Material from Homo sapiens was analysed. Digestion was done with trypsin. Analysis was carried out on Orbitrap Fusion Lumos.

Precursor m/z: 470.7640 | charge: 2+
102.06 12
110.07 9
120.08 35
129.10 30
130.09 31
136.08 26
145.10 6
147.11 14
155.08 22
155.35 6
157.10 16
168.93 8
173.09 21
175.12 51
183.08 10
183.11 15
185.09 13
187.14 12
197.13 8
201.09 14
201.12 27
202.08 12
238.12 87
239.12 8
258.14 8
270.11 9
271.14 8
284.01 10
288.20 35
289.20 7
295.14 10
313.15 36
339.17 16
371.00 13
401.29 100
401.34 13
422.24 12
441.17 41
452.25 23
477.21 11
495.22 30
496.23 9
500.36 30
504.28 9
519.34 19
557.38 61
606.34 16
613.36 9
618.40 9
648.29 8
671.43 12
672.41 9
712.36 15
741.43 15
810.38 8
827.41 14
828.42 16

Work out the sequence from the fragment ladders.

For precursor m/z 470.7640 and charge 2+: neutral mass 939.513 Da.

y ladder (C-terminus first), start = water + proton (19.018):
y1 175.12: +156.10 = R
y2 288.20: +113.08 = L/I
y3 401.29: +113.09 = L/I
y4 500.36: +99.07 = V
y5 557.38: +57.02 = G
y6 671.43: +114.05 = N
Intact peptide (MH+) less the final y ion: 269.09 = a stretch of undetermined residues

Start at 1.007 (a proton) and follow the b series from the N-terminus:
b(n) 183.08: +182.07 = a stretch of undetermined residues
b(n) 270.11: +87.03 = S
b(n) 441.17: +171.06 = a gap that may be G + N (this step gives no order)

Sequence with mass gaps: [182.07 Da]SNGVLLR. Each L may be isoleucine.

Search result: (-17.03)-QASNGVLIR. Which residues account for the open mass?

Gap 182.07 -> (-17.03)-QA (182.069)
The whole peptide comes to 939.514 Da, against 939.513 measured.

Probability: 0.99
Fragment annotation:
- a2, 155.08
- y1, 175.12
- b2, 183.08
- b3, 270.11
- int. NGV, 271.14
- y2, 288.20
- y3, 401.29
- b5, 441.17
- y4, 500.36
- y5, 557.38
- y6, 671.43
- y7-NH3, 741.43